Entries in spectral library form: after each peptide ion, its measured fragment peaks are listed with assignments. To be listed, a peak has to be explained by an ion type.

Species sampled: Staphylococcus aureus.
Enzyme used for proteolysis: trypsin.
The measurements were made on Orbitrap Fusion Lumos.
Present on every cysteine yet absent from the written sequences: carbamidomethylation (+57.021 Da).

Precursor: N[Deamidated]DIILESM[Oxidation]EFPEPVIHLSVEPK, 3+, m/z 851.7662
m/z 120.0804 I 45 [immonium F]
m/z 129.1013 I 28 [y1-H2O]
m/z 147.1131 I 23 [y1]
m/z 199.1801 I 45 [int(II-CO)]
m/z 227.1030 I 33 [int(PE)]
m/z 227.1749 I 27 [int(II)]
m/z 231.0605 I 46 [b2]
m/z 235.0745 I 29 [int(SM[Oxidation])]
m/z 244.1649 I 101 [y2]
m/z 316.1496 I 105 [a3]
m/z 344.1446 I 267 [b3]
m/z 346.1072 I 48 [int(ESM[Oxidation]-H2O)]
m/z 364.1172 I 49 [int(ESM[Oxidation])]
m/z 429.2363 I 52 [a4]
m/z 457.2280 I 121 [b4]
m/z 559.8322 I 86 [y10²⁺]
m/z 570.3163 I 43 [b5]
m/z 746.4219 I 44 [y13²⁺]
m/z 809.4448 I 137 [y7]
m/z 922.5454 I 80 [y8]
m/z 992.4750 I 45 [y17²⁺]
m/z 1118.6516 I 156 [y10]
m/z 1344.7496 I 999 [y12]
Match confidence: 98%